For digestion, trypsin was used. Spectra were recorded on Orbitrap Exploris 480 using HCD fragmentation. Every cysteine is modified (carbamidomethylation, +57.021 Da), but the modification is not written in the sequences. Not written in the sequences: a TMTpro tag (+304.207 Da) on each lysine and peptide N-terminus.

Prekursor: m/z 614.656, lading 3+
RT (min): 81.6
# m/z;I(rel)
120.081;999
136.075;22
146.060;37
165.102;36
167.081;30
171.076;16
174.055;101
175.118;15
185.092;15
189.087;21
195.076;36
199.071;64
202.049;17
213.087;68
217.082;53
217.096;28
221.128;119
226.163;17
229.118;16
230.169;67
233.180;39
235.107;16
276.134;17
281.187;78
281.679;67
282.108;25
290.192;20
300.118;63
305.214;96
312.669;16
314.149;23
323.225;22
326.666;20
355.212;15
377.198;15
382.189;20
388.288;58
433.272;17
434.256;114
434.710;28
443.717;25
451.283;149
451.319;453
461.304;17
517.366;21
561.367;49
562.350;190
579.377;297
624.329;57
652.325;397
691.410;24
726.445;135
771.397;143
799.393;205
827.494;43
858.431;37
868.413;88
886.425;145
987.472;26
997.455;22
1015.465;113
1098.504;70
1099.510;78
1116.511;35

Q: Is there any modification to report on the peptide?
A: Yes, the peptide has dioxidation on W2.

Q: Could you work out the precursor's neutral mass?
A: Subtract 1.00728 from the m/z and multiply the result by 3: 1840.946 Da.

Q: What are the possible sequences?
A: EW(diox)FSETFQK (90%)

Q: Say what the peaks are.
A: 120.081 immonium F | 189.087 internal SE-CO | 199.071 internal SE-H2O | 217.082 internal SE | 217.096 internal FS-H2O | 226.163 y(1)++ | 235.107 internal FS | 276.134 internal FQ | 281.679 y(2)-NH3++ | 290.192 y(2)++ | 305.214 intact tag | 355.212 y(3)-NH3++ | 434.256 b(1) | 451.319 y(1) | 561.367 y(2)-H2O | 562.350 y(2)-NH3 | 579.377 y(2) | 624.329 a(2) | 652.325 b(2) | 726.445 y(3) | 771.397 a(3) | 799.393 b(3) | 827.494 y(4) | 858.431 a(4) | 868.413 b(4)-H2O | 886.425 b(4) | 987.472 a(5) | 997.455 b(5)-H2O | 1015.465 b(5) | 1098.504 b(6)-H2O | 1099.510 b(6)-H2O M+1 | 1116.511 b(6)